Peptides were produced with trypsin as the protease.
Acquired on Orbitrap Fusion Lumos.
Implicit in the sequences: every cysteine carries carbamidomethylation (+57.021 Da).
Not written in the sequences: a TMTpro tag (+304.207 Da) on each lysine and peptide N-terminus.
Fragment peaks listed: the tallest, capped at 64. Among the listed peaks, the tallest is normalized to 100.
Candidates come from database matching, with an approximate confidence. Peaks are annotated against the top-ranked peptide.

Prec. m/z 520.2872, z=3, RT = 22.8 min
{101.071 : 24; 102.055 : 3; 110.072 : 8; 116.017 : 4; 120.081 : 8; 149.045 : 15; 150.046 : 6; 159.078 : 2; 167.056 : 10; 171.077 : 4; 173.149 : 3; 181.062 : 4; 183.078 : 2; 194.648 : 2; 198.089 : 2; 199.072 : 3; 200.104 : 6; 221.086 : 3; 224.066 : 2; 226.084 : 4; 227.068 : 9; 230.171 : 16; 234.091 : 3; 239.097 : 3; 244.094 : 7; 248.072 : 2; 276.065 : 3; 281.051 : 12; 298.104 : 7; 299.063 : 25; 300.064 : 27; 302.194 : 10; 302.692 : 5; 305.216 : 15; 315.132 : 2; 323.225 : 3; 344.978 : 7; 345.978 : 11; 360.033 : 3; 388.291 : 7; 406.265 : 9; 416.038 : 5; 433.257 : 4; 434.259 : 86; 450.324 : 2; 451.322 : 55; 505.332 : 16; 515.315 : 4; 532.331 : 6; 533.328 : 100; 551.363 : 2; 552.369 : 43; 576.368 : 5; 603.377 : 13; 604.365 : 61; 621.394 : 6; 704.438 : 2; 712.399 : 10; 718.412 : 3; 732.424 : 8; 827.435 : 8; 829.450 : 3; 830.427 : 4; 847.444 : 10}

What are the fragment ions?
imm(Q) 101.071, imm(E) 102.055, internal AQ 200.104, internal QD 244.094, internal DC-CO 248.072, internal DC 276.065, cleaved tag 305.216, internal AQD 315.132, a1 406.265, b1 434.259, y1 451.322, a2 505.332, b2-H2O 515.315, b2 533.328, y2 552.369, a3 576.368, b3 604.365, y3 712.399, b4 732.424, y4 827.435, b5-NH3 830.427, b5 847.444

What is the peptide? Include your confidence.
EVAQDCTK
Estimated probability: 99%

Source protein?
Mitochondrial import receptor subunit TOM70 (Tomm70, Q9CZW5), residues 174 to 181 (other genes whose proteins hold it: 1).

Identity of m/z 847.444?
m/z 847.444: b5, the first 5 residues (EVAQD), charge 1+.